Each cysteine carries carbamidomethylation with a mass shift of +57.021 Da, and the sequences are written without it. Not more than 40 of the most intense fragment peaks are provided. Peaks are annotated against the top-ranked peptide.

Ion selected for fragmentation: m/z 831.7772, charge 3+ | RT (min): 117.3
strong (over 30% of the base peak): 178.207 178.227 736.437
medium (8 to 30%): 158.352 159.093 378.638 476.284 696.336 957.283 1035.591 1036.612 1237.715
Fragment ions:
mz,ion
159.093,immonium W
476.284,y4
736.437,y6
1035.591,y8
1237.715,y10
Best match: LINQFNDPSNLTTWLFLLSTR
Est. probability: 60%

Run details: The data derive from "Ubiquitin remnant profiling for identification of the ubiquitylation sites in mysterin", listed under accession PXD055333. In terms of species, the sample is from Homo sapiens. Sample conditions: strain: HEK293T; material: cells; genotype: mysterin RING finger and RZ finger mutant (H4014N/H4509A) overexpression; extract: K-ε-GG ubiquitin remnant peptide enrichment. Digestion enzyme: trypsin. The mass spectrometer used was Orbitrap Fusion Lumos, with HCD as the fragmentation method.